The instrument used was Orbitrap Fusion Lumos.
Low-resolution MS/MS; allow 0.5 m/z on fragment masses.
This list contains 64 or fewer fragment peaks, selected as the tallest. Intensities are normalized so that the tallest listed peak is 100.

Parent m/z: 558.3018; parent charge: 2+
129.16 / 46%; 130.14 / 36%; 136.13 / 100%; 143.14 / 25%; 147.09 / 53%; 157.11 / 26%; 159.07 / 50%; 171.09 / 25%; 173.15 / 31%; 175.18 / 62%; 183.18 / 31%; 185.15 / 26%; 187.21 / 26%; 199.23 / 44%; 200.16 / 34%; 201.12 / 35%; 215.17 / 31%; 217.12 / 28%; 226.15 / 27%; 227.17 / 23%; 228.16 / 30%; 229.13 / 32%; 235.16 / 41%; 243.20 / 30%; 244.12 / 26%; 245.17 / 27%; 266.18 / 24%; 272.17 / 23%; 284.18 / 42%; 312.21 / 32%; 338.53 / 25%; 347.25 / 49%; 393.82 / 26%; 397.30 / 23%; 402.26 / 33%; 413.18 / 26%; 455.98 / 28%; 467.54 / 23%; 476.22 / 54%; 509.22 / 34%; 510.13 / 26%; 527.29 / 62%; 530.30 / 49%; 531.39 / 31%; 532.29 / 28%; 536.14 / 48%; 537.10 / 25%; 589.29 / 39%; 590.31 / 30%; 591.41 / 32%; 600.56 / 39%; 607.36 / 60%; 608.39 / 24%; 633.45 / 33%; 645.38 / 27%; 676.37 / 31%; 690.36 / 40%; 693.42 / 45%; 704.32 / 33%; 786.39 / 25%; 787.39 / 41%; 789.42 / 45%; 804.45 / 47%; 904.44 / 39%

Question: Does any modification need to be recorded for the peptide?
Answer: Yes, the peptide carries cyclisation to pyroglutamate on the N-terminus.

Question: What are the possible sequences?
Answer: (-17.03)-QSINTIESLK
Match probability: 99%

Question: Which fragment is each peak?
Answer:
- y1, 147.09
- y3, 347.25
- y4, 476.22
- y5, 589.29
- y6, 690.36
- y7, 804.45
- b3, 312.21
- b5, 527.29
- y7-H2O, 786.39
- y7-H2O++, 393.82
- b5-H2O, 509.22
- a2, 171.09
- a3, 284.18

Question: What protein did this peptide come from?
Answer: Exocyst complex component 3 (Exoc3, Q6KAR6), residues 98 to 107.